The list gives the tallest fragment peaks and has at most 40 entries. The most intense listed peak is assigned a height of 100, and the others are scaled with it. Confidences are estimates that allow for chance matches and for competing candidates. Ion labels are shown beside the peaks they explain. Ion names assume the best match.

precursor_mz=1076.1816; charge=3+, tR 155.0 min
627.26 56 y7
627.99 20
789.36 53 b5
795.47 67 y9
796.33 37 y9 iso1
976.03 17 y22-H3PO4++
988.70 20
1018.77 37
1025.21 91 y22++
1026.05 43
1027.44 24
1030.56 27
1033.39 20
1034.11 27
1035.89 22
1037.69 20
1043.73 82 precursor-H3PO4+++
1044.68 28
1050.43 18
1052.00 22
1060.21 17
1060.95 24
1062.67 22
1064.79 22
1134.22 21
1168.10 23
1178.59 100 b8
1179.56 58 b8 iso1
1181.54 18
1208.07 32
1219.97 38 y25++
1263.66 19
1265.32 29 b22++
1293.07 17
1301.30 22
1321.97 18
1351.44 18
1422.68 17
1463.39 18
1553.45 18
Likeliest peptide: (+229.16)-EGYPLPYEPPATDGS(+79.97)PGPTPVPAPGPGSGR
P(correct): 30%
Runners-up: (+229.16)-EGYPLPYEPPATDGSPGPT(+79.97)PVPAPGPGSGR (prob. 30%); none of these (prob. 40%)
The fragments leave the site open.
Precursor neutral mass: 3225.523 Da

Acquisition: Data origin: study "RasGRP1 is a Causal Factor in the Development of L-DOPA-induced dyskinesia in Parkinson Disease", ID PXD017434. The sample analysed here came from Mus musculus. Sample conditions: material: striatum; treatment: L-DOPA; extract: phosphopeptide enrichment (Fe-NTA). The digest was prepared with trypsin. Measured on Orbitrap Fusion (CID). Fragment masses are of low resolution, good to about 0.5 m/z.